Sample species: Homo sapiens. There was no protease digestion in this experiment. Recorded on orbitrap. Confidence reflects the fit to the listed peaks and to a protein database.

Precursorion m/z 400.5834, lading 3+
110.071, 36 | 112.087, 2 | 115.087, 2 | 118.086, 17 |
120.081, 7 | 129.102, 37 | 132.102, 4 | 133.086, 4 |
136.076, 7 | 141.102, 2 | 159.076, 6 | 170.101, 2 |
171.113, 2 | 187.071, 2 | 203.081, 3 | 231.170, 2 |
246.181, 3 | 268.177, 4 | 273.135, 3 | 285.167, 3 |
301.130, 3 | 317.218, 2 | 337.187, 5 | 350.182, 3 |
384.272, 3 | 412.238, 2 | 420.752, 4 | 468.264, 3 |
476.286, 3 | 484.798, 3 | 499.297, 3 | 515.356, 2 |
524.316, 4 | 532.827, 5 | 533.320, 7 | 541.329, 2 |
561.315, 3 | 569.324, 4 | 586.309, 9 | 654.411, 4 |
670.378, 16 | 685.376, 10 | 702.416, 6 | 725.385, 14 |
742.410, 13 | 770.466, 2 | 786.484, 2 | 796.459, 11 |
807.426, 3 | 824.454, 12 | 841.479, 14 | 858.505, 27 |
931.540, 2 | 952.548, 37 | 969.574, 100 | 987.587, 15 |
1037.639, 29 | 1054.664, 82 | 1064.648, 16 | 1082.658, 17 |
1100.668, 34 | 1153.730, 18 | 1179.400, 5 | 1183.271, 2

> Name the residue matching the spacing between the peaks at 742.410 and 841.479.
Gap: 99.069 | Match: valine (V) | Residue mass: 99.068

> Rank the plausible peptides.
KRWDRVKIV (99%)

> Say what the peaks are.
118.09: y1; 231.17: y2; 586.31: b4; 742.41: b5; 841.48: b6; 969.57: b7; 1082.66: b8; 268.18: b2-NH3; 725.39: b5-NH3; 824.45: b6-NH3; 412.24: b6-H2O++; 952.55: b7-NH3; 476.29: b7-H2O++; 1064.65: b8-H2O; 532.83: b8-H2O++; 533.32: b8-NH3++; 1054.66: a8; 384.27: int RVK; 499.30: int DRVK; 112.09: immonium R-NH3

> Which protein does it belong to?
DNA repair protein XRCC1 (XRCC1, P18887), residues 123 to 131.